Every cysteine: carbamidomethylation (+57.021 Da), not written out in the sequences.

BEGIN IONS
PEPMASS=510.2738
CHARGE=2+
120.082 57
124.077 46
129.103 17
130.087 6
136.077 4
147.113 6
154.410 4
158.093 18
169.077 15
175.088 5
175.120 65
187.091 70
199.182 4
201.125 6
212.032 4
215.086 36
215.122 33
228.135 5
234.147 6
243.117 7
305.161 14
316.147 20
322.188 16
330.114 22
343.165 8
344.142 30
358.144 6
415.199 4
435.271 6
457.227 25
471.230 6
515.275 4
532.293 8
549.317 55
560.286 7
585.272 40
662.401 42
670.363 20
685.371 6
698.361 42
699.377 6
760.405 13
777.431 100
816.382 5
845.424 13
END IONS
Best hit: no peptide assigned
Measured neutral mass: 1018.533 Da

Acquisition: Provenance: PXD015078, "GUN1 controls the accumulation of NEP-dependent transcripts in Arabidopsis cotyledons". Taxonomy: Arabidopsis thaliana. The sample: strain: Col-0; genotype: wild type; material: seedlings (cotyledons); treatment: lincomycin; time: 6 days after sowing; extract: soluble protein fraction. The peptides come from proteins digested with trypsin. Run on Q Exactive.